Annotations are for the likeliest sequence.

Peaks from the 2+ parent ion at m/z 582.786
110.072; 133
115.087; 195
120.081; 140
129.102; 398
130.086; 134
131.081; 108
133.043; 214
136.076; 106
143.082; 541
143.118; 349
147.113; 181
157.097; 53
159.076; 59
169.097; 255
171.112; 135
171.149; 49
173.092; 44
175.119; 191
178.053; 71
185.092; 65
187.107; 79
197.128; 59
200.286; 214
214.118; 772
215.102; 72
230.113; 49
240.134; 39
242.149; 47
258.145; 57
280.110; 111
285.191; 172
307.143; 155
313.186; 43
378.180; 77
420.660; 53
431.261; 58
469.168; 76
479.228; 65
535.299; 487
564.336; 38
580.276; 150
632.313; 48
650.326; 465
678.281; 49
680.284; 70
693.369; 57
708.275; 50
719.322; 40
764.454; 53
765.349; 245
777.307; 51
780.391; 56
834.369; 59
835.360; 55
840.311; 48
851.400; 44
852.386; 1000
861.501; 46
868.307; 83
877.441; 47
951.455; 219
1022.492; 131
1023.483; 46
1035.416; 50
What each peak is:
175.119,y1
535.299,y5
650.326,y6
765.349,y7
852.386,y8
951.455,y9
1022.492,y10
143.082,b2
214.118,b3
313.186,b4
834.369,b9
835.360,y8-NH3
115.087,a2
285.191,a4
129.102,internal-GV-CO
143.118,internal-AV-CO
157.097,internal-GV
169.097,internal-VS-H2O
171.112,internal-AV
187.107,internal-VS
240.134,internal-AVS-H2O
242.149,internal-AAV
258.145,internal-AVS
120.081,F immonium
Peptide matches:
1) AAAVSDN(+0.98)GFGVR 0.99
Chemical formula: C49H77N15O18
Intensity explained: 66%
Backbone bonds with an ion: 8 of 11
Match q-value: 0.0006
Organism: Tenebrio molitor
Neutral mass: 1163.557 Da
Order not fixed by the main ion series: G8-F9, G10-V11

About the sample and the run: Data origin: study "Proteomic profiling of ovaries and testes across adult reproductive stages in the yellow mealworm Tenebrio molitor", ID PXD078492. The analysed material came from Tenebrio molitor. The digestion used trypsin. Data were collected with HCD fragmentation on Q Exactive HF.